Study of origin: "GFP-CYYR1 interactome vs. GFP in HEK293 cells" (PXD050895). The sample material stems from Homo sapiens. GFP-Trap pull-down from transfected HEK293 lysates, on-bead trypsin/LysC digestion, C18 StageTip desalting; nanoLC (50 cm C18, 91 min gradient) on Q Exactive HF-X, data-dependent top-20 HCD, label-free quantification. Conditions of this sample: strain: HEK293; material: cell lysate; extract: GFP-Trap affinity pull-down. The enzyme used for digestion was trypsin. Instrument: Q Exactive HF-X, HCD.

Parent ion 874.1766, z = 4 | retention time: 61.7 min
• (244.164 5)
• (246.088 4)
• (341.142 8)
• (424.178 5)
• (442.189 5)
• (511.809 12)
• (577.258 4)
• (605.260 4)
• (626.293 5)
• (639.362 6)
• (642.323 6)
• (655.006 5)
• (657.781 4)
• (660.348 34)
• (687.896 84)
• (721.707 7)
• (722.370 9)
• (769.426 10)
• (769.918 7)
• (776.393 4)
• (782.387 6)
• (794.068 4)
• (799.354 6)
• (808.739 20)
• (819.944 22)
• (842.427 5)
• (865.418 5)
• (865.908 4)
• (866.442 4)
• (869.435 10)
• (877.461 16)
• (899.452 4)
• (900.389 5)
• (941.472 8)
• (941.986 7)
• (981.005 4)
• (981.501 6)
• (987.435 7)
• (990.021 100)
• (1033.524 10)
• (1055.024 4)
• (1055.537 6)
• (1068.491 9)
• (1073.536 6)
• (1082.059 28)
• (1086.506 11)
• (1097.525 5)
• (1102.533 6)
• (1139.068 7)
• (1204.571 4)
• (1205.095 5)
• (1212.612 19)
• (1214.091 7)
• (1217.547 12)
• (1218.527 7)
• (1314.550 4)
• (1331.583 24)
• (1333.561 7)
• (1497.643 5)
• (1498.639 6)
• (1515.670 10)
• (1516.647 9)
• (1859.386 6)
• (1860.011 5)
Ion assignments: 511.809 (y9^2) | 639.362 (y12^2) | 687.896 (y13^2) | 769.426 (y14^2) | 819.944 (y15^2) | 877.461 (y16^2) | 990.021 (y18^2) | 660.348 (y18^3) | 1033.524 (y19^2) | 1082.059 (y20^2) | 721.707 (y20^3) | 1139.068 (y21^2) | 1073.536 (y30^3) | 1102.533 (y31^3) | 799.354 (b8) | 900.389 (b9) | 987.435 (b10) | 1086.506 (b11) | 1217.547 (b12) | 1331.583 (b13) | 1515.670 (b15) | 981.005 (y18-18^2) | 981.501 (y18-17^2) | 1068.491 (b11-18) | 1314.550 (b13-17) | 657.781 (b13-17^2) | 1497.643 (b15-18) | 1498.639 (b15-17) | 246.088 (int. MN) | 341.142 (int. PQD) | 442.189 (int. PQDT)
Call: TSSDSALHTSVMNPSPQDTYPGPTPPSILPSRR, probability 0.99
Molecular formula: C149H237N43O52S | Calculated mass: 3492.6943 Da | Precursor mass error: -4.9 ppm | Bond coverage: 16 of 32 | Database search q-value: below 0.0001 | Taxon: Homo sapiens